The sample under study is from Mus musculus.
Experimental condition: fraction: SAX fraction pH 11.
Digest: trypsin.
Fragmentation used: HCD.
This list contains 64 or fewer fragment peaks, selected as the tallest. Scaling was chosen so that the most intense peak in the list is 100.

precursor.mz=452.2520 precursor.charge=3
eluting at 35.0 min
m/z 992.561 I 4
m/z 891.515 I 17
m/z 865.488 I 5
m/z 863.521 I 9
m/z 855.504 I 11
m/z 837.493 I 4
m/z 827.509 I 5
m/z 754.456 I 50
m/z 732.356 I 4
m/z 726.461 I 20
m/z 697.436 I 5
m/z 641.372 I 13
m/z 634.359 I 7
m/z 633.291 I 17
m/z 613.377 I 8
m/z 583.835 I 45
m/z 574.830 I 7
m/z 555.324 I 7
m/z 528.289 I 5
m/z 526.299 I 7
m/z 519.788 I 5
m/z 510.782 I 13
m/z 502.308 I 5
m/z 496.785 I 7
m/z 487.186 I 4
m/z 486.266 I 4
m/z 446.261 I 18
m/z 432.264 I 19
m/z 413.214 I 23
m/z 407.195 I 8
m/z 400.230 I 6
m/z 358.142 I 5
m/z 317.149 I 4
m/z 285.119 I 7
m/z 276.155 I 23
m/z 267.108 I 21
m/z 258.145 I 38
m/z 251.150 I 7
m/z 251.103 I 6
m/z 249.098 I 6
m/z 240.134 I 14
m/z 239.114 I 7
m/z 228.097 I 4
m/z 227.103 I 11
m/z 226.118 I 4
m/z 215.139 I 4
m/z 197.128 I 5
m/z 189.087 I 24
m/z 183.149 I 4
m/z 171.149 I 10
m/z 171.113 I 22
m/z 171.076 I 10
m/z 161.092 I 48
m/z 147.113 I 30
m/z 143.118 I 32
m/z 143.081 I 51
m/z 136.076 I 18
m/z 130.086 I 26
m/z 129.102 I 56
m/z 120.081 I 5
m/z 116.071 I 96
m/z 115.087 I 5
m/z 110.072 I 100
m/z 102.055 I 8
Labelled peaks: 110.07 Imm-H, 129.10 y1-H2O, 161.09 a2, 583.84 y10(2+), 258.15 y2-H2O, 147.11 y1, 130.09 y1-NH3, 189.09 b2, 276.16 y2, 413.21 y3, 171.08 b2-H2O, 102.06 Imm-E, 555.32 y9(2+), 634.36 y11(2+), 574.83 y10-H2O(2+), 526.30 y4, 400.23 GSVR internal, 228.10 b3-H2O
Matches:
1. STGSVRQLLHEK - near certain
Mods: none; Formula: C57H99N19O19; Calculated monoisotopic mass: 1353.7365 Da; Precursor error: -1.7 ppm; Protein: ATP-binding cassette sub-family E member 1 (Abce1, P61222); Protein's organism: Mus musculus; Observed mass: 1353.734 Da